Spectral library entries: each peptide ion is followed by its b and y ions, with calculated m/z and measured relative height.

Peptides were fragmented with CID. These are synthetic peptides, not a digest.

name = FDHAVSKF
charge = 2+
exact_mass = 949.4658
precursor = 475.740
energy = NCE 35
166.086|15 = y1, 236.103|1 = b4 2+, 263.103|5 = b2, 276.163|1 = y5 2+, 285.637|1 = b5 2+, 294.181|7 = y2, 329.153|1 = b6 2+, 344.692|100 = y6 2+, 381.213|16 = y3, 393.201|48 = b7 2+
400.162|18 = b3, 402.206|32 = y7 2+, 471.199|1 = b4, 480.282|3 = y4, 551.319|23 = y5, 570.267|33 = b5, 657.299|25 = b6, 688.378|12 = y6, 785.394|17 = b7, 803.405|5 = y7

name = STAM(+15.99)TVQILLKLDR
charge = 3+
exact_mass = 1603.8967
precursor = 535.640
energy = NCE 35
175.119|2 = y1, 189.087|5 = b2, 202.119|1 = y3 2+, 260.124|3 = b3, 266.166|1 = y4 2+, 290.146|1 = y2, 322.708|2 = y5 2+, 379.250|8 = y6 2+, 403.230|2 = y3, 407.159|9 = b4
435.792|3 = y7 2+, 499.821|9 = y8 2+, 508.207|6 = b5, 531.325|2 = y4, 549.356|10 = y9 2+, 599.880|29 = y10 2+, 601.844|1 = b11 2+, 607.276|7 = b6, 644.409|2 = y5, 658.386|2 = b12 2+
673.397|39 = y11 2+, 708.916|100 = y12 2+, 735.334|1 = b7, 757.493|1 = y6, 759.440|1 = y13 2+, 848.418|1 = b8, 870.577|1 = y7, 961.502|1 = b9, 998.636|1 = y8, 1074.586|1 = b10

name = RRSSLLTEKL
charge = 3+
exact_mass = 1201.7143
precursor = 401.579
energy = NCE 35
132.102|9 = y1, 157.108|1 = b2 2+, 195.123|1 = y3 2+, 244.140|1 = b4 2+, 260.197|6 = y2, 300.682|3 = b5 2+, 302.189|1 = y5 2+, 313.210|2 = b2, 357.224|7 = b6 2+, 358.731|49 = y6 2+
402.247|1 = y7 2+, 407.748|10 = b7 2+, 472.270|100 = b8 2+, 487.274|1 = b4, 490.287|3 = y4, 536.317|84 = b9 2+, 600.358|1 = b5, 603.371|4 = y5, 713.442|1 = b6, 716.455|1 = y6
803.487|1 = y7, 814.489|1 = b7, 943.532|1 = b8

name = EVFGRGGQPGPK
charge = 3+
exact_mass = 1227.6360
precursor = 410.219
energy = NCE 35
147.113|1 = y1, 199.624|10 = y4 2+, 229.118|2 = b2, 244.166|2 = y2, 292.164|1 = y6 2+, 295.158|1 = b5 2+, 301.187|1 = y3, 320.674|3 = y7 2+, 323.669|2 = b6 2+, 352.180|4 = b7 2+
376.187|1 = b3, 398.240|63 = y4, 398.725|63 = y8 2+, 416.209|1 = b8 2+, 427.236|100 = y9 2+, 433.208|1 = b4, 464.735|1 = b9 2+, 493.246|1 = b10 2+, 500.770|32 = y10 2+, 526.298|3 = y5
541.773|19 = b11 2+, 583.320|2 = y6, 589.309|1 = b5, 640.341|2 = y7, 646.331|1 = b6, 703.352|1 = b7

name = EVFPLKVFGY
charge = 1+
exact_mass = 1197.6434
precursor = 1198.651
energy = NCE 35
376.187|2 = b3, 386.171|1 = y3, 473.239|2 = b4, 485.239|1 = y4, 586.324|7 = b5, 613.334|20 = y5, 714.419|14 = b6, 726.419|2 = y6, 813.487|100 = b7, 823.471|83 = y7
960.555|68 = b8, 970.540|42 = y8, 1017.577|28 = b9, 1069.608|8 = y9

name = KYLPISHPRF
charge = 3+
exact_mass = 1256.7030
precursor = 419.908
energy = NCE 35
166.086|6 = y1, 203.128|1 = b3 2+, 210.124|1 = y3 2+, 251.655|1 = b4 2+, 278.653|13 = y4 2+, 292.166|2 = b2, 308.197|1 = b5 2+, 322.169|14 = y5 2+, 322.187|14 = y2, 351.713|1 = b6 2+
378.711|3 = y6 2+, 405.250|6 = b3, 419.240|8 = y3, 420.242|3 = b7 2+, 427.238|100 = y7 2+, 468.769|1 = b8 2+, 483.780|60 = y8 2+, 502.302|8 = b4, 546.819|4 = b9 2+, 556.299|18 = y4
565.311|69 = y9 2+, 615.386|6 = b5, 643.331|23 = y5, 702.419|8 = b6, 756.415|3 = y6, 839.477|1 = b7, 853.468|13 = y7, 966.552|1 = y8

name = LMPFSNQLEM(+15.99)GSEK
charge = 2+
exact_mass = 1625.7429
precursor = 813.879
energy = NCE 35
245.132|1 = b2, 276.155|1 = y2, 342.185|1 = b3, 363.187|1 = y3, 405.189|1 = y7 2+, 420.209|1 = y4, 469.218|1 = y8 2+, 489.253|1 = b4, 526.240|1 = y9 2+, 567.244|1 = y5
569.756|1 = y10 2+, 576.285|1 = b5, 643.290|1 = y11 2+, 690.328|1 = b6, 691.816|100 = y12 2+, 696.287|2 = y6, 757.337|2 = y13 2+, 818.387|1 = b7, 931.471|1 = b8, 937.430|1 = y8
1051.472|2 = y9, 1060.513|1 = b9, 1138.505|3 = y10, 1207.549|1 = b10, 1264.570|1 = b11, 1285.573|1 = y11, 1351.602|1 = b12, 1382.626|4 = y12, 1480.645|1 = b13, 1513.666|1 = y13